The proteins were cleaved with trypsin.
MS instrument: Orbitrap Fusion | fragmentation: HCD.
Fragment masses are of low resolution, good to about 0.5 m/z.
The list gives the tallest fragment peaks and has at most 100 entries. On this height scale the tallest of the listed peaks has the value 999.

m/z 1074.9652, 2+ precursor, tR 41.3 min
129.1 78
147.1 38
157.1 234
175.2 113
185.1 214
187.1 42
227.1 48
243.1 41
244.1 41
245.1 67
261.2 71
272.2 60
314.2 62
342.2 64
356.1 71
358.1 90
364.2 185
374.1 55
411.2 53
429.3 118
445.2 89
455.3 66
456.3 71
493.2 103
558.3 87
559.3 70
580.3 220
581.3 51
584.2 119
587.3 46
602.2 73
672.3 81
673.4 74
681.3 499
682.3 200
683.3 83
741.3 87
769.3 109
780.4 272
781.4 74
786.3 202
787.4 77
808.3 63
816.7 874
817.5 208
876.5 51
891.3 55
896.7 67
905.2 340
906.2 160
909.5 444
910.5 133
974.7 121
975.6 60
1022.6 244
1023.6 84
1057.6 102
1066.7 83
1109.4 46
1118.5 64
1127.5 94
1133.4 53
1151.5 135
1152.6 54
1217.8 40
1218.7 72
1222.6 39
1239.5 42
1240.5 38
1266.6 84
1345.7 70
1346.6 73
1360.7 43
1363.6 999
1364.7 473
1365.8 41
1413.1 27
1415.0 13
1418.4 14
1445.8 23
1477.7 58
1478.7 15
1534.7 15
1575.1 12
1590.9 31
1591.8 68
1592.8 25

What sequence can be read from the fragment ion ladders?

The precursor, m/z 1074.9652 with charge state 2+, has neutral mass 2147.916 Da.

y ladder, starting at 19.018 for water plus a proton, read from the C-terminus:
y1 147.1: +128.1 = K/Q
y2 261.2: +114.1 = N
y3 364.2: +103.0 = C
y4 493.2: +129.0 = E
y5 580.3: +87.1 = S
y6 681.3: +101.0 = T
y7 780.4: +99.1 = V
y8 909.5: +129.1 = E
y9 1022.6: +113.1 = L/I
y10 1151.5: +128.9 = E
y11 1266.6: +115.1 = D
y12 1363.6: +97.0 = P
y13 1477.7: +114.1 = N
y14 1534.7: +57.0 = G
y15 1591.8: +57.1 = G
Remaining mass between the last y ion and MH+: 557.1 = unidentified residues

b series, N-terminal end first, starting from the mass of a proton (1.007):
b2 185.1: +184.1 = perhaps A + L/I, or P + S (order unknown)
b3 314.2: +129.1 = E
b4 429.3: +115.1 = D
b5 558.3: +129.0 = E
b ion 672.3: +114.0 = maybe N, or G + G
b ion 786.3: +114.0 = N
b ion 1127.5: +341.2 = unidentified residues
b ion 1240.5: +113.0 = L/I

Combined: <gap 184.1>EDEGGNPDELEVTSECN(K/Q). These steps give only the mass of each gap. I and L are not distinguished.

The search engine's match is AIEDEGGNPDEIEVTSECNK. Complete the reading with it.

184.1 = AI (calculated 184.121)
Total: 2147.916 Da calculated, 2147.916 Da from the precursor.

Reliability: very high
Identified fragments:
- 1363.6: y12
- 681.3: y6
- 1364.7: y12 13C
- 909.5: y8
- 780.4: y7
- 1022.6: y9
- 157.1: a2
- 580.3: y5
- 185.1: b2
- 786.3: b8
- 682.3: y6 13C
- 364.2: y3
- 1151.5: y10
- 910.5: y8 13C
- 429.3: b4
- 769.3: b8-NH3
- 493.2: y4
- 1127.5: b11
- 558.3: b5
- 1266.6: y11
- 1023.6: y9 13C
- 672.3: b7
- 129.1: y1-H2O
- 787.4: b8 13C
- 781.4: y7 13C
- 1346.6: y12-NH3
- 261.2: y2
- 1345.7: y12-H2O
- 1591.8: y15
- 314.2: b3
- 1477.7: y13
- 891.3: y8-H2O
- 1152.6: y10 13C
- 411.2: b4-H2O
- 581.3: y5 13C
- 1109.4: b11-H2O
- 587.3: a6
- 244.1: y2-NH3
- 243.1: y2-H2O
- 1222.6: b12-H2O
- 1240.5: b12
- 147.1: y1
- 1592.8: y15 13C
- 1534.7: y14
- 1478.7: y13 13C